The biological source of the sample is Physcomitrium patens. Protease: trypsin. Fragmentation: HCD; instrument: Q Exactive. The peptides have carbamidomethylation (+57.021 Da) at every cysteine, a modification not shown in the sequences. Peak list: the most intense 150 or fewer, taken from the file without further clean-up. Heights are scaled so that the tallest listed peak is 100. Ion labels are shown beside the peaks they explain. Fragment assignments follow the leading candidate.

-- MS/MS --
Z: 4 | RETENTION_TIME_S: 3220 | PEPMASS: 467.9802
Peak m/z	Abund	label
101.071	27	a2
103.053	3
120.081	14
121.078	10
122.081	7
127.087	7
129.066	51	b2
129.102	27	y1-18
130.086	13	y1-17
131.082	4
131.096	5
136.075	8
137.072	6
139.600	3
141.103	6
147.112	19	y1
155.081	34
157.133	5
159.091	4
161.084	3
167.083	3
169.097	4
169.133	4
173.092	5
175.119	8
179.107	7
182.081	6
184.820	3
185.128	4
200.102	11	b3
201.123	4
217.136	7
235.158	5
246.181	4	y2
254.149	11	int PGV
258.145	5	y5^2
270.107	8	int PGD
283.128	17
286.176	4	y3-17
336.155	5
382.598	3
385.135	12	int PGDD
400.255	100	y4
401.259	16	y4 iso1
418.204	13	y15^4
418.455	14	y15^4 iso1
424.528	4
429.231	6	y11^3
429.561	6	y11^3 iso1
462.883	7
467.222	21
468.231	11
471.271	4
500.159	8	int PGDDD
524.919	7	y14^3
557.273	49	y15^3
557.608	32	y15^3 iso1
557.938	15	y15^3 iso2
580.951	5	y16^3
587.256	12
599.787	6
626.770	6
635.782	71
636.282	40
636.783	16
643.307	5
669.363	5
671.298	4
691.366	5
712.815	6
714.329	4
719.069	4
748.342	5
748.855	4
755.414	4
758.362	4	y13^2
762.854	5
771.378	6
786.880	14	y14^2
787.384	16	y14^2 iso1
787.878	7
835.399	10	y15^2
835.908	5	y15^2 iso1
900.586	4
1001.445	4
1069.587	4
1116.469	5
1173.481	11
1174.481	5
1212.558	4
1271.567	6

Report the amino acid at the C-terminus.
Residue: lysine (K).

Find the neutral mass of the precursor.
Multiplying (m/z − 1.00728) by 4 gives a neutral mass of 1867.892 Da.

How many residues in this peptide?
18 residues in total.

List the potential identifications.
AGAPGDDDKEIERDPGVK
Certainty: high, 99%